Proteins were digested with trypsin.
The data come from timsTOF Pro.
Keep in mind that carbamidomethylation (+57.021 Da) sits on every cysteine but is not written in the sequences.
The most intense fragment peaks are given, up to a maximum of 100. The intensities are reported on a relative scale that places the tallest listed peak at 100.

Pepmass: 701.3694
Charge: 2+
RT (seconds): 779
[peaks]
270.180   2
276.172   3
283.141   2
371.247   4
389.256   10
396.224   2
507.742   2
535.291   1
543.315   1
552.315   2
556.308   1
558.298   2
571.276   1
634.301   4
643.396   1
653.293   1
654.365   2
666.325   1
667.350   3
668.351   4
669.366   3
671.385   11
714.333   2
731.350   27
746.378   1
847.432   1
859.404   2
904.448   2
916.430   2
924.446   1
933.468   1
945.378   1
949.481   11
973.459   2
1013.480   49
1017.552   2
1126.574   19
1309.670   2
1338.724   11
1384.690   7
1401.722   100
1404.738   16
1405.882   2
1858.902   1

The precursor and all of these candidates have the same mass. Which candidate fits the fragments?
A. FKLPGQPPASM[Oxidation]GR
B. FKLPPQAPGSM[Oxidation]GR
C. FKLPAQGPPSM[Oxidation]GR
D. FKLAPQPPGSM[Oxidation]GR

A

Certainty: high, 99%
Explained peaks: 276.172 (b2), 283.141 (int(PGQ)), 371.247 (b3-H2O), 389.256 (b3), 396.224 (int(LPGQ)), 634.301 (y6), 643.396 (a6), 654.365 (b6-NH3), 667.350 (y7-CH4SO), 669.366 (precursor-CH4SO²⁺), 671.385 (b6), 714.333 (y7-NH3), 731.350 (y7), 859.404 (y8), 916.430 (y9), 949.481 (y10-CH4SO), 1013.480 (y10), 1126.574 (y11), 1401.722 (precursor)